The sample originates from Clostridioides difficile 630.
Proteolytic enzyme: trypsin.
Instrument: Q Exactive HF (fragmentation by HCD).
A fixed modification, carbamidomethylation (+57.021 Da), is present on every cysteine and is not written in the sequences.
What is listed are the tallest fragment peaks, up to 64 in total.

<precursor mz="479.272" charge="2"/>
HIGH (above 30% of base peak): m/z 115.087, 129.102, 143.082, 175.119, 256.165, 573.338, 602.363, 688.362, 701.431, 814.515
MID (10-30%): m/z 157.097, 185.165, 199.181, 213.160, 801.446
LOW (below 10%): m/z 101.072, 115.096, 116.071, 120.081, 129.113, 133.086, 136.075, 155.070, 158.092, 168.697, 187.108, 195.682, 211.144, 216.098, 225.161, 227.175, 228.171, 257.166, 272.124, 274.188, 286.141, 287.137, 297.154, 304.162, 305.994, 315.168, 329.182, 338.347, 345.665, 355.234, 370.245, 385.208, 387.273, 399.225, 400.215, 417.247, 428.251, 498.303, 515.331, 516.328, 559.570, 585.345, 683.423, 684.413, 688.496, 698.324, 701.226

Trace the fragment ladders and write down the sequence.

The neutral mass is 956.529 Da for the 2+ precursor at m/z 479.272.

y ladder, read from the C-terminal end, beginning with water plus a proton (19.018):
y1 175.119: +156.101 = R
y2 304.162: +129.043 = E
y3 417.247: +113.085 = L/I
y ion 573.338: +156.091 = a mass that would fit R, or G + V
y ion 688.362: +115.024 = D
y ion 801.446: +113.084 = L/I
Going from the last y ion to the whole peptide (MH+): 156.09 = a mass that would fit R, or G + V

Reading the b ions from the N-terminus, with a proton (1.007) as the start:
b ion 157.097: +156.090 = a mass that would fit R, or G + V
b ion 385.208: +228.111 = a mass that would fit D + L/I, or E + V, or M + P

What the steps support is [156.090]LD[156.091]LER; they leave the rest open. L = Leu or Ile.

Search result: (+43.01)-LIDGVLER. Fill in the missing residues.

- (+43.01)-L: calculated 156.090, observed 156.090
- GV: calculated 156.090, observed 156.091
The peptide's calculated mass is 956.529 Da.

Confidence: 90%
Assignments: 688.362 [y6], 573.338 [y5], 175.119 [y1], 129.102 [a1], 801.446 [y7], 157.097 [b1], 417.247 [y3], 272.124 [DGV internal], 304.162 [y2], 498.303 [y4-H2O], 158.092 [y1-NH3], 129.113 [imm. R], 287.137 [y2-NH3], 385.208 [b3], 286.141 [IDG internal], 399.225 [GVLE internal]